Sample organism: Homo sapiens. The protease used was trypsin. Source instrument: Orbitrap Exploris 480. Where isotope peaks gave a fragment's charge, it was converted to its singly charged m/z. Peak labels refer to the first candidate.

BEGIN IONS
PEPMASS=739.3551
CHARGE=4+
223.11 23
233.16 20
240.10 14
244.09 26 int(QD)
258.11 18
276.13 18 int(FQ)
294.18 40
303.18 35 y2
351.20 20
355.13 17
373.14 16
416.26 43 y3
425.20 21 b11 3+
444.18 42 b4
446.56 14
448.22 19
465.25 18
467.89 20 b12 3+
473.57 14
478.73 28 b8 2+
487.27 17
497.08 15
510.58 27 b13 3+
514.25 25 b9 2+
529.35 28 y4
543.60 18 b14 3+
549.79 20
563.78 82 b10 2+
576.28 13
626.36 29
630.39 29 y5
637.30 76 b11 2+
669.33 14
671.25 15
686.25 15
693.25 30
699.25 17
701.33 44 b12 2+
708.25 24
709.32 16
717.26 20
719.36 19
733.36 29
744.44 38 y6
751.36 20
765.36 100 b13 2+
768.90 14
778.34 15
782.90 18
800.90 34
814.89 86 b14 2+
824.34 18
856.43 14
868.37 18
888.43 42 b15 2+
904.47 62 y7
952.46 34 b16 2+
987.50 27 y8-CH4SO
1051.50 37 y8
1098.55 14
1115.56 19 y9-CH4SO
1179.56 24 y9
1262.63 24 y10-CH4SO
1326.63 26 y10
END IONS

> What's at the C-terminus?
Arginine (R).

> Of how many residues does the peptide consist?
24 amino acid residues.

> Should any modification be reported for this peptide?
Yes. Modification entry: oxidation on M11, oxidation on M17 and carbamidomethylation on C18.

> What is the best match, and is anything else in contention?
1. GRDDLRQDAVM[Oxidation]QQVFQM[Oxidation]C[Carbamidomethyl]NTLLQR	99%

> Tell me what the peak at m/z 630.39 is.
You are looking at y5 at m/z 630.39, which corresponds to the last 5 residues (TLLQR), charge 1+.

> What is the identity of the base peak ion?
The peak at m/z 765.36 is assigned to b13 2+, which represents the first 13 residues (GRDDLRQDAVMQQ), charge 2+.

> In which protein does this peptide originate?
Serine-protein kinase ATM (ATM, Q13315), residues 2718 to 2741.